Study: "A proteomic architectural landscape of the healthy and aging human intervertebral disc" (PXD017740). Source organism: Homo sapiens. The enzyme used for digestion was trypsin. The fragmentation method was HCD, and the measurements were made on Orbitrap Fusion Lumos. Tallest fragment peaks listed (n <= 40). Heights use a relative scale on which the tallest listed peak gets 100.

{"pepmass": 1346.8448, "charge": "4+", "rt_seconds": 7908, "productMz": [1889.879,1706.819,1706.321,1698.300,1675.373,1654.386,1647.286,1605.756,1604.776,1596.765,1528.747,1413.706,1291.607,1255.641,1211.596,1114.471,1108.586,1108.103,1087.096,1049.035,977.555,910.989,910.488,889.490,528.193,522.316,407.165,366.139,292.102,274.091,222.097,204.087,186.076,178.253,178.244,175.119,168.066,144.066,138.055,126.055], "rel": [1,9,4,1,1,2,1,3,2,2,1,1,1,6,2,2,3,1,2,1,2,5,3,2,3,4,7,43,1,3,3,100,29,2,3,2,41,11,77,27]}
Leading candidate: INGTQIC[+57.0215]PNDLVAFHDFSSDLENVPHLR carrying about 2175 Da of N-glycan of unsettled composition, taking the precursor as the M+1 isotope peak
P(correct): 90%
Observed mass: 5383.350 Da
Peak assignments: oxonium HexNAc fragment 138.055, oxonium HexNAc fragment 144.066, oxonium HexNAc-2H2O 168.066, y1 175.119, oxonium HexNAc-H2O 186.076, oxonium HexNAc 204.087, oxonium HexHexNAc 366.139, y4 522.316, oxonium Hex2HexNAc 528.193, y8 977.555, y21^2 1211.596, y22^2 1291.607, y12 1413.706, y13 1528.747, Y0^2 1604.776, Y1^2 1706.321, Y1^2+i 1706.819